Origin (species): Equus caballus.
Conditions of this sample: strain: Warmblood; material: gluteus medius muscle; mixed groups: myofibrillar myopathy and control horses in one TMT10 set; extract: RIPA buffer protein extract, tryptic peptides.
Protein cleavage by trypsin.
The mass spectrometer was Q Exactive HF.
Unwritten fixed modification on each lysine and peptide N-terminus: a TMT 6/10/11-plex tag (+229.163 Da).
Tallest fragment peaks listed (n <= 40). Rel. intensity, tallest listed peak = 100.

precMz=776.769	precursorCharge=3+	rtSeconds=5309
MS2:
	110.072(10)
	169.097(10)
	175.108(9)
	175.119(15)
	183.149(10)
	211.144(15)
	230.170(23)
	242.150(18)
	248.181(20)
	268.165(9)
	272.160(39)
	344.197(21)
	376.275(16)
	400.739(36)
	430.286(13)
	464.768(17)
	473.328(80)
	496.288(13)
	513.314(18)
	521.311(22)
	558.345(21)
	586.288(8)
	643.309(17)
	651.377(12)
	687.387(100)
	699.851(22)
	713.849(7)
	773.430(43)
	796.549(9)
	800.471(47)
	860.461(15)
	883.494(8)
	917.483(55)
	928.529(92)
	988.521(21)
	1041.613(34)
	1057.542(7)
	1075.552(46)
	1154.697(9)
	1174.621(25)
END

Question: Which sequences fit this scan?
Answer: TVQELQLLVSAGSPYPAVAR (prob. 0.99)

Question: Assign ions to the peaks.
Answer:
m/z 169.097: PA internal
m/z 175.119: y1
m/z 230.170: cleaved tag
m/z 242.150: LQ internal
m/z 268.165: PAV internal
m/z 430.286: b2
m/z 496.288: y5-NH3
m/z 513.314: y5
m/z 558.345: b3
m/z 687.387: b4
m/z 773.430: y7
m/z 800.471: b5
m/z 860.461: y8
m/z 917.483: y9
m/z 928.529: b6
m/z 988.521: y10
m/z 1041.613: b7
m/z 1057.542: y11-H2O
m/z 1075.552: y11
m/z 1154.697: b8
m/z 1174.621: y12